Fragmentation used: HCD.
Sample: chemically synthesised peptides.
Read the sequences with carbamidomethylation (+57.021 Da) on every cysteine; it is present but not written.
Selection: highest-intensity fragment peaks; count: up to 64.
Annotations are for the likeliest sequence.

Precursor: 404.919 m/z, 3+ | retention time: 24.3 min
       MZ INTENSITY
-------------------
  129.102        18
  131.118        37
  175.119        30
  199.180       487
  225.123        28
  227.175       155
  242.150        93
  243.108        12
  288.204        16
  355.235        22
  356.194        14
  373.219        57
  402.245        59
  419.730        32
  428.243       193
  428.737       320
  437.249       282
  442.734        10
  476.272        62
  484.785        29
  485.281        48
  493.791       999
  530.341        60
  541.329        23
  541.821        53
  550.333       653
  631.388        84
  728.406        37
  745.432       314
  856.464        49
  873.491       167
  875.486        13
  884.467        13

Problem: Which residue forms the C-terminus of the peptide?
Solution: Residue: arginine (R).

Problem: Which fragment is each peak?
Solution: 175.119 [y(1) +R], 288.204 [y(2) +L], 402.245 [y(3) +N], 530.341 [y(4) +K], 631.388 [y(5) +T], 745.432 [y(6) +N], 373.219 [y(6)^2+], 873.491 [y(7) +Q], 437.249 [y(7)^2+], 493.791 [y(8)^2+ +I], 550.333 [y(9)^2+ +L], 227.175 [b(2) +IL], 728.406 [y(6)-NH3], 856.464 [y(7)-NH3], 428.243 [y(7)-H2O^2+], 428.737 [y(7)-NH3^2+], 484.785 [y(8)-H2O^2+], 485.281 [y(8)-NH3^2+], 541.329 [y(9)-H2O^2+], 541.821 [y(9)-NH3^2+], 199.180 [a(2)], 242.150 [int(IQ)], 243.108 [int(QN)], 355.235 [int(LIQ)], 356.194 [int(IQN)]

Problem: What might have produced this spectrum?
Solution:
1) ILIQNTKNLR (0.99)

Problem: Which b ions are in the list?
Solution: b2.

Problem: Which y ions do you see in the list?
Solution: y1, y2, y3, y4, y5, y6, y7, y8 and y9.

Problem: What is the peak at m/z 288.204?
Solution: mz=288.204; ion=y(2); description=the last 2 residues (LR), charge 1+